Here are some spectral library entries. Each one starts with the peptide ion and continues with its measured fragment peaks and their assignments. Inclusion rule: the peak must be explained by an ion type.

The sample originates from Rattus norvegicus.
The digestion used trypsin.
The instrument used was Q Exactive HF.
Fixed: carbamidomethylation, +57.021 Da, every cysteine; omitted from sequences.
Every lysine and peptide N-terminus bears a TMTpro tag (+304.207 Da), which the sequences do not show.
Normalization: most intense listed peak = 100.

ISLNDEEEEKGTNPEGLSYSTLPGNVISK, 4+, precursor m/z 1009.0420
136.076 14 immonium Y
269.125 19 int PGN
284.124 10 int PEG
305.214 10 cleaved tag
368.193 17 int PGNV
418.298 15 b1+
451.320 20 y1+
505.330 7 b2+
538.352 46 y2+
618.415 7 b3+
651.436 46 y3+
732.457 9 b4+
750.505 8 y4+
847.483 19 b5+
976.527 9 b6+
1018.621 84 y7+
1105.570 10 b7+
1234.612 7 b8+
1363.656 7 b9+
1767.963 7 a10+
1795.956 43 b10+
1852.978 14 b11+
1926.026 7 a12+
1936.013 11 b12-H2O+
1954.028 29 b12+
2040.071 10 a13+
2050.052 28 b13-H2O+
2068.067 100 b13+
2276.141 8 b15-H2O+
2294.164 18 b15+
2351.184 20 b16+
Probability: 0.99

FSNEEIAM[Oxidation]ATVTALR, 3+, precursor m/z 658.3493
120.081 3 immonium F
175.119 11 y1+
219.080 9 int AM[Oxidation]
271.177 3 y2-NH3+
305.214 4 cleaved tag
359.240 4 y3+
452.283 17 b1+
460.288 14 y4+
521.305 3 b2-H2O+
539.314 8 b2+
559.356 14 y5+
642.393 3 y6-H2O+
653.358 26 b3+
660.404 31 y6+
713.430 4 y7-H2O+
731.441 43 y7+
754.405 6 a4+
765.374 3 b4-NH3+
782.400 48 b4+
814.478 33 y8-CH4SO+
860.466 3 y8-H2O+
878.476 14 y8+
883.448 11 a5+
885.515 51 y9-CH4SO+
893.432 3 b5-H2O+
894.416 7 b5-NH3+
911.443 100 b5+
949.513 17 y9+
996.531 3 a6+
998.599 11 y10-CH4SO+
1024.527 15 b6+
1062.597 3 y10+
1095.564 9 b7+
Probability: 0.99

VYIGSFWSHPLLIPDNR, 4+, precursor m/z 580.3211
110.071 38 immonium H
120.081 9 immonium F
136.076 88 immonium Y
175.119 7 y1+
183.149 12 int PL-CO
211.144 13 int PL
272.135 9 y2-NH3+
289.162 55 y2+
484.215 9 y4-NH3+
501.241 39 y4+
614.325 15 y5+
727.409 29 y6+
840.494 16 y7+
937.546 100 y8+
1074.605 7 y9+
1161.637 7 y10+
Probability: 0.99

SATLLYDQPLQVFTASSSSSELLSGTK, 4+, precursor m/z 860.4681
120.081 6 immonium F
136.076 27 immonium Y
183.149 8 int PL-CO
211.144 6 int PL
244.093 4 int DQ
279.097 6 int YD
305.214 4 cleaved tag
339.202 26 int QPL
407.156 8 int YDQ
438.271 7 int PLQV
451.320 28 y1+
463.284 5 b2+
552.368 20 y2+
564.331 13 b3+
591.378 7 y3-H2O+
609.389 48 y3+
659.404 10 b4-H2O+
677.414 69 b4+
696.421 65 y4+
790.499 100 b5+
809.505 25 y5+
922.589 7 y6+
953.563 31 b6+
1068.591 34 b7+
1168.653 6 a8+
1196.649 68 b8+
1293.702 10 b9+
1406.787 7 b10+
1534.847 4 b11+
1633.912 20 b12+
Probability: 0.99

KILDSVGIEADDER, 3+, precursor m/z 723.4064
175.119 22 y1+
304.162 67 y2+
305.214 12 cleaved tag
419.188 17 y3+
605.253 13 y5+
737.516 9 b1+
850.601 8 b2+
904.401 21 y8+
963.684 7 b3+
1078.712 33 b4+
1090.501 53 y10+
1165.744 15 b5+
1205.528 15 y11+
1236.817 7 a6+
1264.812 9 b6+
1318.612 14 y12+
1321.834 27 b7+
1431.695 14 y13+
1434.917 9 b8+
1563.961 10 b9+
1865.051 13 b12+
2168.200 100 precursor+
Probability: 0.99